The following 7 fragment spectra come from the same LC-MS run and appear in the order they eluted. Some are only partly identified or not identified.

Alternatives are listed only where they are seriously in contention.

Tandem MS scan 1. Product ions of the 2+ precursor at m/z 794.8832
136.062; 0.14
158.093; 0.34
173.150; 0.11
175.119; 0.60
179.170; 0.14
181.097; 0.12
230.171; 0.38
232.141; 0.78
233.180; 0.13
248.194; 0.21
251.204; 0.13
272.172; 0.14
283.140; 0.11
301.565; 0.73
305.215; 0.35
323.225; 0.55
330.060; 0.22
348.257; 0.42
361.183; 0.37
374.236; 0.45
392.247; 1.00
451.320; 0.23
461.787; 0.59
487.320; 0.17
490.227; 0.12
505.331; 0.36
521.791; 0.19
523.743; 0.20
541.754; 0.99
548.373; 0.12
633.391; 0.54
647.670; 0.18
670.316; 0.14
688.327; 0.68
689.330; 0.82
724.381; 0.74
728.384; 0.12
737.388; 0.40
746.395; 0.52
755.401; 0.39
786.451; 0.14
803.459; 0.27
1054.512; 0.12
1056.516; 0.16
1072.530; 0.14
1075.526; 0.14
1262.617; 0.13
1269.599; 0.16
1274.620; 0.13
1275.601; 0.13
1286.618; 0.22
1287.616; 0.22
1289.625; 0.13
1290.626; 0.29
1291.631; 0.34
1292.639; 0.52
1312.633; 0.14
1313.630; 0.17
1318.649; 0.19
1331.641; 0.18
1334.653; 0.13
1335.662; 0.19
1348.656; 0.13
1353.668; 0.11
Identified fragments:
175.119	y1 +R
232.141	y2 +G
361.183	y3 +E
490.227	y4 +E
688.327	y6 +PT
392.247	b1 +(tmtpro)-S
505.331	b2 +I
633.391	b3 +Q
158.093	y1-17
670.316	y6-18
487.320	b2-18
803.459	b5-98
305.215	whole tag
Possible sequences:
* (tmtpro)-SIQTS(ph)PTEEGR: 0.85
* (tmtpro)-SIQT(ph)SPTEEGR: 0.10
Positional isomers that this scan does not fully resolve.
Protein: Formin-2 (Fmn2, Q9JL04)
Measured neutral mass: 1587.752 Da

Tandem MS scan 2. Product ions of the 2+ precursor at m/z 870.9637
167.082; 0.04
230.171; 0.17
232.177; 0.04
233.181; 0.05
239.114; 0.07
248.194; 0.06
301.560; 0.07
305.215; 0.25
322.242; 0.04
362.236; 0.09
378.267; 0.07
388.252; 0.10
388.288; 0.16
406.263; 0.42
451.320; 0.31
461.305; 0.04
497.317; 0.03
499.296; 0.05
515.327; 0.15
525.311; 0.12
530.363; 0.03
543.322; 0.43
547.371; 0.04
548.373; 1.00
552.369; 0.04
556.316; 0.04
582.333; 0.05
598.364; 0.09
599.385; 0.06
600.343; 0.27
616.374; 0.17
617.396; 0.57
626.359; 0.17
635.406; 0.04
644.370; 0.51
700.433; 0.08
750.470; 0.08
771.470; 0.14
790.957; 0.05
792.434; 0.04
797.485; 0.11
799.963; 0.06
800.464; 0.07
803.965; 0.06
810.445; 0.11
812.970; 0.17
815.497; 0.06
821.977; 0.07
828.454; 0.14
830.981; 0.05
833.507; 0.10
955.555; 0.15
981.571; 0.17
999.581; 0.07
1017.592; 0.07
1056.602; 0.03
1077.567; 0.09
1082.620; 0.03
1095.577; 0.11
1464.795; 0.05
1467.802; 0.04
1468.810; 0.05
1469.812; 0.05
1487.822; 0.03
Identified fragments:
451.320	y1 +K(tmtpro)
548.373	y2 +P
635.406	y3 +S
833.507	y5 +PT
406.263	b1 +(tmtpro)-T
543.322	b2 +H
644.370	b3 +T
530.363	y2-18
617.396	y3-18
815.497	y5-18
999.581	y7-98
525.311	b2-18
626.359	b3-18
810.445	b5-98
1095.577	b8-98
378.267	a1
515.327	a2
616.374	a3
821.977	precursor-98^2
239.114	int. HT
305.215	whole tag
Possible sequences:
* (tmtpro)-THTPS(ph)PTSPK(tmtpro): 0.40
* (tmtpro)-THTPSPTS(ph)PK(tmtpro): 0.40
* (tmtpro)-THTPSPT(ph)SPK(tmtpro): 0.15
Positional isomers that this scan does not fully resolve.
Protein: Adenylyl cyclase-associated protein 2 (Cap2, Q9CYT6)
Measured neutral mass: 1739.913 Da

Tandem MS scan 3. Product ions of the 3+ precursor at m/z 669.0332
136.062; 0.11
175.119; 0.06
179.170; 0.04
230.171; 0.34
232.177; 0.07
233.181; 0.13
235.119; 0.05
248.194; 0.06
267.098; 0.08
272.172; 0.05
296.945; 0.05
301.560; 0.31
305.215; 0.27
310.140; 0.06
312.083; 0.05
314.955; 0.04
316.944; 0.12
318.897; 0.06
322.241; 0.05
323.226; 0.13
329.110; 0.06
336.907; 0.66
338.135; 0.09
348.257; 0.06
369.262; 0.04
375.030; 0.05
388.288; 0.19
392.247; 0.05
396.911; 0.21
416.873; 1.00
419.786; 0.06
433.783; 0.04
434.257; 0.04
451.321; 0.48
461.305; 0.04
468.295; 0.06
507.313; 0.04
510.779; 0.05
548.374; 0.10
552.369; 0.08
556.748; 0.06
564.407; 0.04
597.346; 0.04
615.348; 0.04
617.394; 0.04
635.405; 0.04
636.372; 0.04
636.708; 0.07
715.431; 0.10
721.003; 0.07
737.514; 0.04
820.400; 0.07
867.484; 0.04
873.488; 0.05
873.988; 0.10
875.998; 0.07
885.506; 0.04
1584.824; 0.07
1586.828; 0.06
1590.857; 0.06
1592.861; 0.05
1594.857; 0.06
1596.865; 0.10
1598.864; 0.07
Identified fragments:
451.321	y1 +K(tmtpro)
552.369	y2 +T
715.431	y3 +Y
737.514	b1 +(tmtpro)-K(tmtpro)
369.262	b1^2
433.783	b2^2 +E
468.295	b3-98^2
636.372	precursor-98^3
305.215	whole tag
636.708	precursor-98^3 13C
Possible sequences:
* (tmtpro)-K(tmtpro)ES(ph)QEYTK(tmtpro): 0.90
Protein: Phosphorylated adapter RNA export protein (Phax, Q9JJT9)
Measured neutral mass: 2004.078 Da

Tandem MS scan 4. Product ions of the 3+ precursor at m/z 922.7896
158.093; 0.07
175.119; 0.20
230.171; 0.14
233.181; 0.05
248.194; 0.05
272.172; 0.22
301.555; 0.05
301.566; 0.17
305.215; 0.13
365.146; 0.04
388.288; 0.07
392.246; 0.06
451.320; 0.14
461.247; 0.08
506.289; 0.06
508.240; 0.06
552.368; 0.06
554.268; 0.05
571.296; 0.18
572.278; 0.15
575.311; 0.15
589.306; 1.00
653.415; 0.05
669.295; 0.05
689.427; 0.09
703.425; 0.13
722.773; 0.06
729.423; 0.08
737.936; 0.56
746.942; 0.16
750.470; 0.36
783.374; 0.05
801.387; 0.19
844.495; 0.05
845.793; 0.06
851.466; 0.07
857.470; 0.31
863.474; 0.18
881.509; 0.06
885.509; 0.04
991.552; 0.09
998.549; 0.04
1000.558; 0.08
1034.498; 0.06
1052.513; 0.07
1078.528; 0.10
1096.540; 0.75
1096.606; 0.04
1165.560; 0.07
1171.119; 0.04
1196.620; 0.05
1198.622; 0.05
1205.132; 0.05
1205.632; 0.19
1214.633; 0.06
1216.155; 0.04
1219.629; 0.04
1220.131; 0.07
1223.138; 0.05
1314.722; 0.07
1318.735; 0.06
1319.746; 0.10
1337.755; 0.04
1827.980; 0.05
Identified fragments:
175.119	y1 +R
461.247	y5
589.306	y6 +Q
801.387	y8 +PD
392.246	b1 +(tmtpro)-S
506.289	b2 +N
158.093	y1-17
571.296	y6-18
572.278	y6-17
783.374	y8-18
1078.528	y11-98
1165.560	y12-98
998.549	y16-98^2
575.311	b3-98
844.495	b5-98
703.425	b7-98^2
746.942	b8-98^2
305.215	whole tag
Possible sequences:
* (tmtpro)-SNS(ph)LRK(tmtpro)ESPPT(ph)PDQGAASR: 0.75
* (tmtpro)-SNS(ph)LRK(tmtpro)ES(ph)PPTPDQGAASR: 0.20
Positional isomers that this scan does not fully resolve.
Protein: Serine/threonine-protein kinase PAK 5 (Pak5, Q8C015)
Measured neutral mass: 2765.347 Da

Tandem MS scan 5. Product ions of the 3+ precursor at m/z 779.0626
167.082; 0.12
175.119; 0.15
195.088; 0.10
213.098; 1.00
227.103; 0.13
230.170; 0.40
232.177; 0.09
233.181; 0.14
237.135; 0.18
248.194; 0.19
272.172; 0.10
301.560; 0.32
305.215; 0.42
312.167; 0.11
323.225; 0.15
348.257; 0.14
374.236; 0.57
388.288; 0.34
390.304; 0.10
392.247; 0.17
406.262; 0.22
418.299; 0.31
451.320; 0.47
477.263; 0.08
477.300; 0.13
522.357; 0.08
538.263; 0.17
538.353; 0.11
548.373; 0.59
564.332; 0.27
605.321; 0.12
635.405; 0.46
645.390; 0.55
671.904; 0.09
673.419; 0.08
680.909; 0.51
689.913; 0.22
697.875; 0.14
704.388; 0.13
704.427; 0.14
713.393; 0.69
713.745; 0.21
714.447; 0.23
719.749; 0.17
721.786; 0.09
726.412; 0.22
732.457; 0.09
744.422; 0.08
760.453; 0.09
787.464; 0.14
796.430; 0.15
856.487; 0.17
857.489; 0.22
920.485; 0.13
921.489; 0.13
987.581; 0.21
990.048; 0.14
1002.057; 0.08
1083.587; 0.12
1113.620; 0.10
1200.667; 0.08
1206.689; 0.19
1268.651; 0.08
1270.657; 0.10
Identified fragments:
451.320	y1 +K(tmtpro)
548.373	y2 +P
635.405	y3 +S
732.457	y4 +P
406.262	b1 +(tmtpro)-T
477.300	b2 +A
564.332	b3 +S
760.453	b5 +PV
714.447	y4-18
856.487	b6-18
305.215	whole tag
Possible sequences:
* (tmtpro)-TASPVNS(ph)PARGT(ph)PSPK(tmtpro): 0.40
* (tmtpro)-TASPVNS(ph)PARGTPS(ph)PK(tmtpro): 0.30
* (tmtpro)-TASPVNSPARGT(ph)PS(ph)PK(tmtpro): 0.25
Positional isomers that this scan does not fully resolve.
Protein: Fibronectin type III and SPRY domain-containing protein 1 (Fsd1, Q7TPM6)
Measured neutral mass: 2334.166 Da

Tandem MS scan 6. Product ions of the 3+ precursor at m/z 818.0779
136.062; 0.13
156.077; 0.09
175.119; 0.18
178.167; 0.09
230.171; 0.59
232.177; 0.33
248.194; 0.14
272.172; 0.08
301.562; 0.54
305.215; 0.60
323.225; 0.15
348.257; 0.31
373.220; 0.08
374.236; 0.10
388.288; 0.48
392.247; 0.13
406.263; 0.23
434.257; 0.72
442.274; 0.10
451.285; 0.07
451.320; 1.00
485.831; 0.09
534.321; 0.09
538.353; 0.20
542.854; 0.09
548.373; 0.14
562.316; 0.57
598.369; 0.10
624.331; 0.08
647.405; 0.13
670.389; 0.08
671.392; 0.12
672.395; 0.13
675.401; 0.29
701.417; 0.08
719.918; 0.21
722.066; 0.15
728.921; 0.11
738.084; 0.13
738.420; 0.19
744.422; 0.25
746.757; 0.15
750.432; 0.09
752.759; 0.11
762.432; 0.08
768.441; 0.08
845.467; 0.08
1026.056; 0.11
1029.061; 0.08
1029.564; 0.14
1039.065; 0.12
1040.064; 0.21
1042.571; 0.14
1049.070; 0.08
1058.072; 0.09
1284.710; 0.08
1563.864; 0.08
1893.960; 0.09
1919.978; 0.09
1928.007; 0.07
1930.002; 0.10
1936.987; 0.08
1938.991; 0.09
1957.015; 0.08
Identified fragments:
451.320	y1 +K(tmtpro)
485.831	y3^2 +SK(tmtpro)
542.854	y4^2 +N
434.257	b1 +(tmtpro)-E
562.316	b2 +Q
675.401	b3 +L
762.432	b4 +S
598.369	y5-18^2
744.422	b4-18
845.467	b5-98
406.263	a1
534.321	a2
647.405	a3
305.215	whole tag
Possible sequences:
* (tmtpro)-EQLST(ph)S(ph)EENSK(tmtpro)K(tmtpro): 0.85
* (tmtpro)-EQLS(ph)TS(ph)EENSK(tmtpro)K(tmtpro): 0.10
Positional isomers that this scan does not fully resolve.
Protein: Alpha-S2-casein (CSN1S2, P02663)
Measured neutral mass: 2451.212 Da

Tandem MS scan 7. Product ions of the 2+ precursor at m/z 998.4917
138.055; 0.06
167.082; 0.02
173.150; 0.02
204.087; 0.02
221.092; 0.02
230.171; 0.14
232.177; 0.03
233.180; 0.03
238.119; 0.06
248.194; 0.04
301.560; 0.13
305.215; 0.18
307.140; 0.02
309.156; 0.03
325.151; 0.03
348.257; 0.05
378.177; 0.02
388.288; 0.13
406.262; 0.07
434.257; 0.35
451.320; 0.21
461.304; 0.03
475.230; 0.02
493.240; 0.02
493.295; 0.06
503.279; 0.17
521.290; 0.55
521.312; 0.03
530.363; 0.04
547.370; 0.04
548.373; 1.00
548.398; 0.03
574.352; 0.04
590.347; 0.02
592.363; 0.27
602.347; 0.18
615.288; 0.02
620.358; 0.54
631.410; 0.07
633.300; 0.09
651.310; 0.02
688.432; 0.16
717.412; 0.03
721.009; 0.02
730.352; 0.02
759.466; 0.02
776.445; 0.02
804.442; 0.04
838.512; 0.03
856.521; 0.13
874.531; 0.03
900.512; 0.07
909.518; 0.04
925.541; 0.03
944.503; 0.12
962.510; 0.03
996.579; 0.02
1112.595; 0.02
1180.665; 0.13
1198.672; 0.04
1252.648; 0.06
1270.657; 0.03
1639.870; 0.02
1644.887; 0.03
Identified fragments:
451.320	y1 +K(tmtpro)
548.373	y2 +P
434.257	b1 +(tmtpro)-E
521.290	b2 +S
620.358	b3 +V
717.412	b4 +P
804.442	b5 +S
530.363	y2-18
631.410	y3-98
688.432	y4-98
759.466	y5-98
856.521	y6-98
503.279	b2-18
602.347	b3-18
944.503	b7-98
1112.595	b9-98
406.262	a1
493.295	a2
592.363	a3
776.445	a5
305.215	whole tag
Possible sequences:
* (tmtpro)-ESVPSAS(ph)PAGT(ph)PK(tmtpro): 0.98
Protein: Vacuolar protein sorting 13D (Vps13d, B1ART2)
Measured neutral mass: 1994.969 Da

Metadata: In terms of species, the sample is from Mus musculus. Conditions of this sample: material: brain. The protease here was trypsin. Setup: Q Exactive HF, HCD.